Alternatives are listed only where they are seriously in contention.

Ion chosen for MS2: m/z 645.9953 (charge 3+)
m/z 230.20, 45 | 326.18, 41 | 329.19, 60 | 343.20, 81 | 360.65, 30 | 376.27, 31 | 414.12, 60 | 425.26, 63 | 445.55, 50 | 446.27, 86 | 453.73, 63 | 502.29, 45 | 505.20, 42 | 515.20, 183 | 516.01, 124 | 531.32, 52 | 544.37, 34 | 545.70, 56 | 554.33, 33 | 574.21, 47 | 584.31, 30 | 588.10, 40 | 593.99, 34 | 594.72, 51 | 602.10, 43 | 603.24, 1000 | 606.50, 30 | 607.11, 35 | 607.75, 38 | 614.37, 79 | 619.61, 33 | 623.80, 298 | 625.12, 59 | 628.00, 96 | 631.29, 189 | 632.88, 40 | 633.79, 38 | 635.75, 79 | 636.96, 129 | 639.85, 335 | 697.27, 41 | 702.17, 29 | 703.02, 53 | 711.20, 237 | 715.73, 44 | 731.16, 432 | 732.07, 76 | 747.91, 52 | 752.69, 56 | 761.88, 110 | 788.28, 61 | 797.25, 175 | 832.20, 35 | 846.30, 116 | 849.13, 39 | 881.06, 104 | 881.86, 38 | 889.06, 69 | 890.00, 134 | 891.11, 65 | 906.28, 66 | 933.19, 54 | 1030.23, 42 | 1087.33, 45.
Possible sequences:
- (+229.16)-RAGSFTGPSDSETAPAR | 0.99
Modified residues: a TMT 6/10/11-plex tag on the N-terminus
Formula: C78[13C]4H131N24[15N]O29
Calculated monoisotopic mass: 1934.9649 Da
Bonds covered: 8 of 16
From protein: Centrosomal protein of 170 kDa protein B (Cep170b, Q80U49)
Organism: Mus musculus
Identified fragments: 343.20 y3 | 414.12 y4 | 502.29 b8^2 | 515.20 y5 | 544.37 y11^2 | 545.70 b9^2 | 603.24 b10^2 | 639.85 precursor-18^3 | 711.20 b12^2 | 731.16 y7 | 732.07 y7+i | 761.88 b13^2 | 797.25 b14^2 | 846.30 y8 | 906.28 b7 | 1087.33 y11

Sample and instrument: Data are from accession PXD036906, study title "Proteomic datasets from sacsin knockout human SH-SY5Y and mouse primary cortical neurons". The sample was sourced from Mus musculus. Protease for the digest: trypsin. MS2 fragmentation method: CID. Fragment tolerance: 0.5 m/z.